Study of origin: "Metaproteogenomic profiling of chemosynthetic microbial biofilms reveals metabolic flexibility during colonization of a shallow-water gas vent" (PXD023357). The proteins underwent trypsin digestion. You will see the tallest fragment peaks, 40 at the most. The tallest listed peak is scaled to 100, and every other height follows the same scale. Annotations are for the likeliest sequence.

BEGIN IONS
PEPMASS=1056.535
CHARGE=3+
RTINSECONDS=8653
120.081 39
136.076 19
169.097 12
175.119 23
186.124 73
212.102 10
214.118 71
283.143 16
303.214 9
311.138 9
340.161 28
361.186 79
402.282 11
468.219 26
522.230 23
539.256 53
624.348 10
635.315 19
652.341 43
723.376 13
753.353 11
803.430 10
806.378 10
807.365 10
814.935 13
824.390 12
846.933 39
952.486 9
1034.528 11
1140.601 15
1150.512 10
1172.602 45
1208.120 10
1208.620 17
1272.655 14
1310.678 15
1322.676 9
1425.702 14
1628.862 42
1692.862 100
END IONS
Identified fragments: -
Possible peptides: no reliable match
Precursor neutral mass: 3166.583 Da